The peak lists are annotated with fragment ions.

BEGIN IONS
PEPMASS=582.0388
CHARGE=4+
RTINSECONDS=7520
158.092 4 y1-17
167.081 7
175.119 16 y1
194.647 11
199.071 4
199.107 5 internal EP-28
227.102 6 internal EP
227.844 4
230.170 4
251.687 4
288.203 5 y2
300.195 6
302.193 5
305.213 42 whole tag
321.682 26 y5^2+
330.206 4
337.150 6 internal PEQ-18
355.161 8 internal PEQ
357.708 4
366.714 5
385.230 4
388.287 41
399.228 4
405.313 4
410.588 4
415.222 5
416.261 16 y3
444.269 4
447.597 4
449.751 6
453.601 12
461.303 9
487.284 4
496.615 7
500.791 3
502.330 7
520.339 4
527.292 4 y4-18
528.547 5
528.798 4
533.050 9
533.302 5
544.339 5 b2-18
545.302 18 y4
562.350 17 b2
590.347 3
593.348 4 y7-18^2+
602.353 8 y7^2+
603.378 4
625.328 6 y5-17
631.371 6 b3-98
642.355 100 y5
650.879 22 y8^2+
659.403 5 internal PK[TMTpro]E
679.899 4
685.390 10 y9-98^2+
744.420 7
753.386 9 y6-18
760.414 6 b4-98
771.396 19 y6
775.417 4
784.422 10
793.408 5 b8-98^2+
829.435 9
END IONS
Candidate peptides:
* [Acetyl]-SK[TMTpro]S[Phospho]ES[Phospho]PK[TMTpro]EPEQLR (confidence 90%)
* [Acetyl]-S[Phospho]K[TMTpro]SES[Phospho]PK[TMTpro]EPEQLR (confidence 10%)
Mods: acetylation on the N-terminus, a TMTpro tag on K2, phosphorylation on S3, phosphorylation on S5 and a TMTpro tag on K7
Calculated mass: 2324.1312 Da
Precursor error: -2.2 ppm
Bonds covered: 9 of 12
Observed mass: 2324.126 Da

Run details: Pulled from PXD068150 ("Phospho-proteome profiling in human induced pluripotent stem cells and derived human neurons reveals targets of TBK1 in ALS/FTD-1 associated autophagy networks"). Source organism: Homo sapiens. Sample conditions: method: TMTpro 18-plex, Orbitrap HCD MS2. The enzyme used for digestion was trypsin. Fragmentation was done with HCD.